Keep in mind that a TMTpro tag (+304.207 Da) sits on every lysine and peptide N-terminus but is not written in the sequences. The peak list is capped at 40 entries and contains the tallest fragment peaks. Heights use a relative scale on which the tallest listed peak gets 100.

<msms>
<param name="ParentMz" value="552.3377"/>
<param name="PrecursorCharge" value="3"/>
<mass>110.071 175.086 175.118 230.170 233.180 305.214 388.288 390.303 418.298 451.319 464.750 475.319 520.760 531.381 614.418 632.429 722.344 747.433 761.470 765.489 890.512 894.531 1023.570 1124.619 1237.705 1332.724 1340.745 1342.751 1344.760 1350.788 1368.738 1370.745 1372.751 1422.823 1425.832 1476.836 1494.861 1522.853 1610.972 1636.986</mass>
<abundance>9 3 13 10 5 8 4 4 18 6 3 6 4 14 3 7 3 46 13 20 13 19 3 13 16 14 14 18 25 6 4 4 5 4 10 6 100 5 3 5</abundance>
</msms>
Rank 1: LITEEASKR
Confidence: confident
Modified residues: only the fixed ones; Precursor error: +0.1 ppm; Matched intensity: 34%; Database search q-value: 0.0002; Order taken from the database: A6-K8
Interpreted peaks: 175.118 is y1, 305.214 is tag ion, 390.303 is a1, 418.298 is b1, 531.381 is b2, 614.418 is b3-H2O, 632.429 is b3, 761.470 is b4, 765.489 is y4, 890.512 is b5, 894.531 is y5, 1023.570 is y6, 1124.619 is y7, 1237.705 is y8

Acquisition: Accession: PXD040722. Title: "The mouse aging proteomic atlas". The biological material was derived from Mus musculus. Sample details: strain: C57BL/6J; genotype: wild type; mixed in run: ages 6, 15, 24 and 30 months. Proteins were subjected to digestion with trypsin. Measured on Orbitrap Fusion Lumos.